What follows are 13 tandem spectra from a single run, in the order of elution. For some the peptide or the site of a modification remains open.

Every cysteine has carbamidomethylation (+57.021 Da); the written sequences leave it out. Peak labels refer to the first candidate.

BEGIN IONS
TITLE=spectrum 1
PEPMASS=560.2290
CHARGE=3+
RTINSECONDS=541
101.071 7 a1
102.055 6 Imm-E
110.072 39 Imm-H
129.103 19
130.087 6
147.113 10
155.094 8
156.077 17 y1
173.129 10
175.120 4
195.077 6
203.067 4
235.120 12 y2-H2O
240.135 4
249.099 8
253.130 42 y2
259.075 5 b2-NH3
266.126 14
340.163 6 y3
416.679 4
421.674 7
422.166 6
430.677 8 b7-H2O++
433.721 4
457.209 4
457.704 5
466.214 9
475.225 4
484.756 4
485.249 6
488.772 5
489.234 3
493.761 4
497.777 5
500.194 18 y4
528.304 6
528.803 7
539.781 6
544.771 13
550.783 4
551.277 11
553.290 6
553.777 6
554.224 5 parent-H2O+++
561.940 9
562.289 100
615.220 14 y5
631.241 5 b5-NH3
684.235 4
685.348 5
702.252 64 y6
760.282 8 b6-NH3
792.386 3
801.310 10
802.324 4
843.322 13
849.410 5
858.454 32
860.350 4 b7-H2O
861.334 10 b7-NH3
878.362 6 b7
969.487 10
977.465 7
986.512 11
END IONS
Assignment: QM(+15.99)EKDETVSDCSPH (confidence 0.99)
Molecular formula: C65H103N19O29S2
Monoisotopic mass: 1677.6611 Da
From protein: F-actin-capping protein subunit beta (Capzb, P47757)
Observed mass: 1677.665 Da
Cleavage: one end was not made by the enzyme

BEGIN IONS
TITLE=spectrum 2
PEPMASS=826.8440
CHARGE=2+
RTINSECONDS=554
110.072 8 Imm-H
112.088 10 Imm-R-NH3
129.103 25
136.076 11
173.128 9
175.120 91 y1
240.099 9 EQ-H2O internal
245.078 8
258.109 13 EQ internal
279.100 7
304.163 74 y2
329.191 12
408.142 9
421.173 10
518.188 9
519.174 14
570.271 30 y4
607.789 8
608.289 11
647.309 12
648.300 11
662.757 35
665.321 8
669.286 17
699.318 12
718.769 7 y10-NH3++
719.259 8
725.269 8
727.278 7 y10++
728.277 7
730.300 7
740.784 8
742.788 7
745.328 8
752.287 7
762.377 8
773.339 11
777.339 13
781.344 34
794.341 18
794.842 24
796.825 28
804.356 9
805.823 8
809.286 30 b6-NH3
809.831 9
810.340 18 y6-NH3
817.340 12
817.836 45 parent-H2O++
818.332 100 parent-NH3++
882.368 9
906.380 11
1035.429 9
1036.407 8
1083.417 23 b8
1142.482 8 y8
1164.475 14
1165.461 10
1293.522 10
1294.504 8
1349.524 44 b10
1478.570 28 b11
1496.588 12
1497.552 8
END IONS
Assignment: AKECWEQEHEER with a sodium ion in place of a proton (+21.982 Da) (unlocalised) (confidence 0.75); alternatively KAECWEQEHEER and a sodium ion in place of a proton (+21.982 Da), position not fixed by the fragments (confidence 0.15)
Two adjacent residues could be the other way round.
Observed mass: 1651.673 Da

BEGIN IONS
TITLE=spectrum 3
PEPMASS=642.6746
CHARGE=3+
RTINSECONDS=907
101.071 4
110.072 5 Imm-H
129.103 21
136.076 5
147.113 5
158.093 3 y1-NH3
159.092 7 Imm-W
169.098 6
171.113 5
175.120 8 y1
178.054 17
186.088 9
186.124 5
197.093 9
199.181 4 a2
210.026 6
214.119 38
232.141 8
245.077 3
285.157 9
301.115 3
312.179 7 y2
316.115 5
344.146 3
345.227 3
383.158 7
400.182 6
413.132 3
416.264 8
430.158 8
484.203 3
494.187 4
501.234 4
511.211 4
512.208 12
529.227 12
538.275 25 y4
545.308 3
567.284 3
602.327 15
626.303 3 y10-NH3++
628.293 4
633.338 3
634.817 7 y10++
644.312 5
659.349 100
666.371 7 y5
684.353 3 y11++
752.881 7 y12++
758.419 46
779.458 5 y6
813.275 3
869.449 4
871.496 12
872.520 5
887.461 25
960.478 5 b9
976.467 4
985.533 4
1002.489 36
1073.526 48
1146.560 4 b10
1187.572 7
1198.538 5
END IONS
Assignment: LLGHHVN(+0.98)GMWLKPEHR as its M+1 isotope (confidence 0.65)
Observed mass: 1925.002 Da (M+1 peak)

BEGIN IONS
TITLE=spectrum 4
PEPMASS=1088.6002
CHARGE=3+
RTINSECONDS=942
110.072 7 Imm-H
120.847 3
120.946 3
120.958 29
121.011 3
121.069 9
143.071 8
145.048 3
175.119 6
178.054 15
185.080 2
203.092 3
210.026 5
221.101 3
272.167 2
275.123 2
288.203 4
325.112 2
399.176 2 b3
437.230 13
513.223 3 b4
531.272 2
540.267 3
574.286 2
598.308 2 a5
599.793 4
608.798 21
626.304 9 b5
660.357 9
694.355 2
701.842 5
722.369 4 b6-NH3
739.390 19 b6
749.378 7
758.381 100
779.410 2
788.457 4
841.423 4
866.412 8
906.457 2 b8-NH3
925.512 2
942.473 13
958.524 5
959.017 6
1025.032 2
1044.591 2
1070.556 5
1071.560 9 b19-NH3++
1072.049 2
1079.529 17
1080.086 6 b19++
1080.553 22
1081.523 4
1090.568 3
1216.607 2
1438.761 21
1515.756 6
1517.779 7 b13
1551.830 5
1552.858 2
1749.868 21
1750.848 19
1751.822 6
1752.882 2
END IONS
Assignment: FNHNLLPSETVHKPELSSKTPTSPKTLMK as its M+2 isotope (confidence 0.55)
Observed mass: 3262.779 Da (M+2 peak)

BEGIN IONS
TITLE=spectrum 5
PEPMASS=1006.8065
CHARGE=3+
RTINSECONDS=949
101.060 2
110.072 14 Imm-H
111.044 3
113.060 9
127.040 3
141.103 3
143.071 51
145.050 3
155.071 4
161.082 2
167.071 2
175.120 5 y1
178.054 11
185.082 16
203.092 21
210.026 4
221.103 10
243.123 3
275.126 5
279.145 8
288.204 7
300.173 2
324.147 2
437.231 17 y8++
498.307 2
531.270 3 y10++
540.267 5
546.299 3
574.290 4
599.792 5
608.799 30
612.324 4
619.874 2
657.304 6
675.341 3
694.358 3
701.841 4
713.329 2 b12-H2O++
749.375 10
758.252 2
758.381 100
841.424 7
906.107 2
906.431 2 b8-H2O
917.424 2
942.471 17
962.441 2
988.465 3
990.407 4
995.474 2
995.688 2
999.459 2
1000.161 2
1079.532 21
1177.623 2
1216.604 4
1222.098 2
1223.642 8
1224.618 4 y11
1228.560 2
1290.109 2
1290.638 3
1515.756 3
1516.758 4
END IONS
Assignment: YKPVDPHSRM(+15.99)Q(+0.98)STYSYGMRGGAYPPR (confidence 0.25); alternatively YKPVDPHSRM(+15.99)QSTYSYGMRGGAYPPR as its M+1 isotope (confidence 0.10); alternatively YKPVDPHSRMQSTYSYGM(+15.99)RGGAYPPR as its M+1 isotope (confidence 0.05)
Observed mass: 3017.398 Da

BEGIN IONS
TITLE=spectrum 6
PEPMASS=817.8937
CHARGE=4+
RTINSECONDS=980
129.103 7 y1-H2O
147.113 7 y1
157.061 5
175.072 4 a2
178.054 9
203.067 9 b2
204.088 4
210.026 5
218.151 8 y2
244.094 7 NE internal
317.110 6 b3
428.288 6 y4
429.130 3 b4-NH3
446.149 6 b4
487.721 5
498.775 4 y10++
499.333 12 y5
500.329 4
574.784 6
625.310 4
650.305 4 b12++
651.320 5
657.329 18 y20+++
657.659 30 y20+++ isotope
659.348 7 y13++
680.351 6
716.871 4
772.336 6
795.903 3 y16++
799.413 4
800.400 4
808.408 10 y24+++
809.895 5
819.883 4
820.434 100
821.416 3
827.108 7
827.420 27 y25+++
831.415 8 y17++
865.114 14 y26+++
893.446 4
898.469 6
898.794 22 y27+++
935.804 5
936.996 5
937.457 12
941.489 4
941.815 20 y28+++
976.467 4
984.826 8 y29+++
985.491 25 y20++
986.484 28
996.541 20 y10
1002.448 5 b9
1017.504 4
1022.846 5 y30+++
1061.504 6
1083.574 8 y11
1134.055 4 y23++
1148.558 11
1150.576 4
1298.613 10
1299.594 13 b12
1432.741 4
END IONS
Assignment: SDNEETLGRPAQ(+0.98)PPNAGESPHSPGVEDAPIAK (confidence 0.70); alternatively SDNEETLGRPAQPPN(+0.98)AGESPHSPGVEDAPIAK (confidence 0.15); alternatively SDNEETLGRPAQPPNAGESPHSPGVEDAPIAK as its M+1 isotope (confidence 0.10)
From protein: LIM domain and actin-binding protein 1 (Lima1, Q9ERG0)
Observed mass: 3267.546 Da

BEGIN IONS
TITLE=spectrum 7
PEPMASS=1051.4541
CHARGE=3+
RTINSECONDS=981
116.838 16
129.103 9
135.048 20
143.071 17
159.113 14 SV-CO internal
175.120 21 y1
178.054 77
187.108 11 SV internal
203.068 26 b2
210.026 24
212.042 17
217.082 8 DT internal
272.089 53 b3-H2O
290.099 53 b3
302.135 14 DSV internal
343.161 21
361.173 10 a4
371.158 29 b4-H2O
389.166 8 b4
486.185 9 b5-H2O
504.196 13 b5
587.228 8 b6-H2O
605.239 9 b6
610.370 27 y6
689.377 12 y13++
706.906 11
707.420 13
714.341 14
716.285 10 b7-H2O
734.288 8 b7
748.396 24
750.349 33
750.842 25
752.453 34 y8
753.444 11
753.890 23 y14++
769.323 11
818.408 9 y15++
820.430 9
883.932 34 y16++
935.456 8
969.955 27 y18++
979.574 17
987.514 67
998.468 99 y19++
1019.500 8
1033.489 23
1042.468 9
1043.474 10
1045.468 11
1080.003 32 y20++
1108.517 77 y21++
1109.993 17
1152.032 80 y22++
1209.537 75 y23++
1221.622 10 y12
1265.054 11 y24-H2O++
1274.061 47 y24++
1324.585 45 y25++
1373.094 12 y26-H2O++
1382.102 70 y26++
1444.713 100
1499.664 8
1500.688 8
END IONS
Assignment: SDSVDTEDSGYGGDMEERPEQDAAPVAPAR as its M+1 isotope (confidence 0.99)
Molecular formula: C127H195N37O55S
Monoisotopic mass: 3150.3320 Da
From protein: Actin-binding Rho-activating protein (Abra, Q8BUZ1)
Observed mass: 3151.340 Da (M+1 peak)

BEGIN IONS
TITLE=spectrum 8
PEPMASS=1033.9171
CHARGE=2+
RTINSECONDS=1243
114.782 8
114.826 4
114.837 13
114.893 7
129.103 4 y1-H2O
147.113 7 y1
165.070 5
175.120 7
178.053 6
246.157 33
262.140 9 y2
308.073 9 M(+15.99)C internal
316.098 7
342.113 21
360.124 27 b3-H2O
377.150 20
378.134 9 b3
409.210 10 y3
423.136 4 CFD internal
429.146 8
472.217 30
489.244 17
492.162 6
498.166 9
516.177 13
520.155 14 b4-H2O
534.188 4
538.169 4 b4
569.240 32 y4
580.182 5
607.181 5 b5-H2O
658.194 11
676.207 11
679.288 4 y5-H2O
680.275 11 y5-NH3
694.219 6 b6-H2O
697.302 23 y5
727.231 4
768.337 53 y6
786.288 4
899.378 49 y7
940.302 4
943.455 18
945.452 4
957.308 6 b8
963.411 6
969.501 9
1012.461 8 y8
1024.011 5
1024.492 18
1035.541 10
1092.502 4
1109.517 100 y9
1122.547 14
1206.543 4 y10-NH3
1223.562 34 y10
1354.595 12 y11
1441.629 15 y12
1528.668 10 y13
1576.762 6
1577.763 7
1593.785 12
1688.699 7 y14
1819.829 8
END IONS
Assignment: ETM(+15.99)CSSMNPIMAQCFDK as its M+1 isotope (confidence 0.99)
Molecular formula: C82H132N22O30S5
Monoisotopic mass: 2064.8083 Da
From protein: Unconventional myosin-Ic (Myo1c, Q9WTI7)
Observed mass: 2065.820 Da (M+1 peak)

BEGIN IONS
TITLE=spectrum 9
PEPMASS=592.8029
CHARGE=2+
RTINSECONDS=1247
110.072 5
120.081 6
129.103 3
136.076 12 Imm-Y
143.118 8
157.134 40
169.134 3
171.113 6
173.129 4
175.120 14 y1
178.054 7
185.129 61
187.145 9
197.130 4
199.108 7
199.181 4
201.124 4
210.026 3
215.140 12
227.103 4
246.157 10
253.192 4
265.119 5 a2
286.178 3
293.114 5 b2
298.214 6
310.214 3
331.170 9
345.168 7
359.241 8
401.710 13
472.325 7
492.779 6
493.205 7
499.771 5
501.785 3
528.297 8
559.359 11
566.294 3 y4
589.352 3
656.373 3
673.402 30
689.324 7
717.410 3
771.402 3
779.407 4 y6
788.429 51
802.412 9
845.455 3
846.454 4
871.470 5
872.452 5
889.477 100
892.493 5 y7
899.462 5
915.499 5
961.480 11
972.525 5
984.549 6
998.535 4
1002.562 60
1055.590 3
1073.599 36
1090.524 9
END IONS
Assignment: YEINVLYN(+0.98)R (confidence 0.35)
Observed mass: 1183.591 Da

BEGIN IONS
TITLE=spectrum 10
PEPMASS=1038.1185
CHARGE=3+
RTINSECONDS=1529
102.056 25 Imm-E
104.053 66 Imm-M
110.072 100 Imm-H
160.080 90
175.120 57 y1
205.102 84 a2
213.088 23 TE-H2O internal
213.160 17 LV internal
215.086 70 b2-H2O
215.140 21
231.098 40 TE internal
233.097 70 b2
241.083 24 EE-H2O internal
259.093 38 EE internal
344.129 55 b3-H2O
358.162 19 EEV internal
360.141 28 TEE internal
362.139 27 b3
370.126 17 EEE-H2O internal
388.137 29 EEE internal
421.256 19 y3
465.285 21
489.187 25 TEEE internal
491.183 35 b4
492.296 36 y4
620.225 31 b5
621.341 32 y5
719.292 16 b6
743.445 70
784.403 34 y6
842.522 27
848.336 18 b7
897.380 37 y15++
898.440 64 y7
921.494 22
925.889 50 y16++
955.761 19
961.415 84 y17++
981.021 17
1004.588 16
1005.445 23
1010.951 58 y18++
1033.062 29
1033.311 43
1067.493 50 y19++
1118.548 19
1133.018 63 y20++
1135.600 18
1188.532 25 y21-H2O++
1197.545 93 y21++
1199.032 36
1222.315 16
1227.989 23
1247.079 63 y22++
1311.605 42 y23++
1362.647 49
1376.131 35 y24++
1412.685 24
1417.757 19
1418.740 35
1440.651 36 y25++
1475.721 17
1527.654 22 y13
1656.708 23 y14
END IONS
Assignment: MTEEEVEMLVAGHEDSN(-17.03)GCINYEAFVR (confidence 0.70)
Observed mass: 3111.334 Da

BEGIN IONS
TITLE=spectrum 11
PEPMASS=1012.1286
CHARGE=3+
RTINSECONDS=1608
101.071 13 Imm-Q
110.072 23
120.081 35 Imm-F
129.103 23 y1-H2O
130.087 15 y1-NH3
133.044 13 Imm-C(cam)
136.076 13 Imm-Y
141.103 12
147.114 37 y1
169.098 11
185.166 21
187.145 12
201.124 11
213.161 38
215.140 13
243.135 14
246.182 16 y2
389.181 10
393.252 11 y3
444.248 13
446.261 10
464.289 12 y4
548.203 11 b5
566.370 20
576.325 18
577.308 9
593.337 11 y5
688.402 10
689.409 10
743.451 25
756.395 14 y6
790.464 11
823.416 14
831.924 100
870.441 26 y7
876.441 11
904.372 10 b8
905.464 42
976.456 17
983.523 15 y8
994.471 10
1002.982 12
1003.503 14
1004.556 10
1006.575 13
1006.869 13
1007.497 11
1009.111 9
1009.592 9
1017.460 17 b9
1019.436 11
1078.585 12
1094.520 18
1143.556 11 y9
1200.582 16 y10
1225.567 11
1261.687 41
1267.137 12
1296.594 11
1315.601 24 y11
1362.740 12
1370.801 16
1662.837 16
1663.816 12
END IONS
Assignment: MSEAEVEQLLSGQEDAN(+0.98)GCINYEAFVK as its M+2 isotope (confidence 0.90)
Molecular formula: C128H198N32O49S2
Monoisotopic mass: 3031.3427 Da
From protein: Myosin light chain 4 (Myl4, P09541)
Observed mass: 3033.364 Da (M+2 peak)

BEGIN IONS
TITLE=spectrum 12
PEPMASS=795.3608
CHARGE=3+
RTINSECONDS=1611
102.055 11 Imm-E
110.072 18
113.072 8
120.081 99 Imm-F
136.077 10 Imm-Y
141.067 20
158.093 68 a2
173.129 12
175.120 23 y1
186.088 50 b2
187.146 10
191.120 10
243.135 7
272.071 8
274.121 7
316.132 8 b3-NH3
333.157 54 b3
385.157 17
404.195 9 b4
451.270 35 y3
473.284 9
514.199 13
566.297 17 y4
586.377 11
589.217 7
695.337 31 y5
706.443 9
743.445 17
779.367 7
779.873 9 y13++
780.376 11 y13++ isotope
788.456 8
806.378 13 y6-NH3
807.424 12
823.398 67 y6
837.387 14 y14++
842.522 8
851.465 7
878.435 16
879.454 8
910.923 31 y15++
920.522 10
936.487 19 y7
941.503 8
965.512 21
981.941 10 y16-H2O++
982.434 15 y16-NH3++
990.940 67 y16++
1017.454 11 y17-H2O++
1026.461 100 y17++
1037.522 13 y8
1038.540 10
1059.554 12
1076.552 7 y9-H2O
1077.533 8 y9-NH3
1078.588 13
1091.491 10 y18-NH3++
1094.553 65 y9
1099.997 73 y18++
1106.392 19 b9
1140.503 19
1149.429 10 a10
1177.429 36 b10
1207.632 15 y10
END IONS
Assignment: NAFACFDEEAIGTIQEDYLR with a sodium ion in place of a proton (+21.982 Da) (unlocalised) (confidence 0.90)
Observed mass: 2383.061 Da

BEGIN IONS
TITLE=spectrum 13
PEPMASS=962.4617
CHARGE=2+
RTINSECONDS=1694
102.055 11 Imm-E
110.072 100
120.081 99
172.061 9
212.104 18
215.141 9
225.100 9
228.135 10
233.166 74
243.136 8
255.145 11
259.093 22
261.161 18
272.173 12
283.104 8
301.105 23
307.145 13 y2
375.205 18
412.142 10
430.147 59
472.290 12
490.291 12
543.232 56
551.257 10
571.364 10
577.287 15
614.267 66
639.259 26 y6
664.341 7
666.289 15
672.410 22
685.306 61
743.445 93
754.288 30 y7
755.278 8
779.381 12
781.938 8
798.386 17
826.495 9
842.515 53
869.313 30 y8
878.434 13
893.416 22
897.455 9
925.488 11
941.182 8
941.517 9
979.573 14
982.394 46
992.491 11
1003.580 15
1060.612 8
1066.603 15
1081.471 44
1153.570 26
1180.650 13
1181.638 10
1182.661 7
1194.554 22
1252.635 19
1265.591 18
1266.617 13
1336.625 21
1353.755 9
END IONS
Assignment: VDDELTALVVDN(+0.98)GSGMCK (confidence 0.35)
Observed mass: 1922.909 Da

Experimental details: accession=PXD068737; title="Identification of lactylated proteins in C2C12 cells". The sample comes from Mus musculus. Digested with trypsin. The fragmentation method was HCD, and the measurements were made on Orbitrap Exploris 480.